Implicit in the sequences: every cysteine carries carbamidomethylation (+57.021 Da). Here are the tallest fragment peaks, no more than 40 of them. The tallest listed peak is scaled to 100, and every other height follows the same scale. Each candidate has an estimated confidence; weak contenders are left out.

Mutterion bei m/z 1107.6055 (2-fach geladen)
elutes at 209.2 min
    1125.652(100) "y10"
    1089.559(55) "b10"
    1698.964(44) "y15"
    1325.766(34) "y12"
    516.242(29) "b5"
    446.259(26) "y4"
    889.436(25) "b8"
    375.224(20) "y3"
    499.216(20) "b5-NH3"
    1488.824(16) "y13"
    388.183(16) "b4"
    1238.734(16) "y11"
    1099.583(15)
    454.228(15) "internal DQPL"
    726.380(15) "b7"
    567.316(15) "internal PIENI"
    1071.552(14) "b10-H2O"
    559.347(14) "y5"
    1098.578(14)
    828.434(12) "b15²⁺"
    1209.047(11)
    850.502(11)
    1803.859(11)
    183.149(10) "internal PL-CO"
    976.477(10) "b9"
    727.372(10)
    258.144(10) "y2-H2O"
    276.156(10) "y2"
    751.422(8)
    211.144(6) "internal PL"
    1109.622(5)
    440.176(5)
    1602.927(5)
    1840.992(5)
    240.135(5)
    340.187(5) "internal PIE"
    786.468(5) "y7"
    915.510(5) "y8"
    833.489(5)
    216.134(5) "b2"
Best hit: SKGDQPLYSIPIENILAVEK, 99%
PTMs: none
Molecular formula: C100H164N24O32
Precursor mass error: +0.9 ppm
Explained intensity: 84%
Bonds covered: 13 of 19
Protein match: Ras GTPase-activating protein 3 (RASA3, Q14644)
Location: 615-634
Neutral mass: 2213.196 Da
Residues whose order the peaks leave open: S1-K2, G3-D4, P6-L7, P11-I12, N14-I15, E19-K20

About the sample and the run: The sample was prepared from Homo sapiens. Experimental condition: material: peripheral blood mononuclear cell nuclear extract; treatment: none (nuclear proteome); extract: nuclear extract, FASP digest; method: label-free, SAX fractionation; fraction: SAX pH 4. Digested with trypsin. The technique used to fragment the peptides was HCD.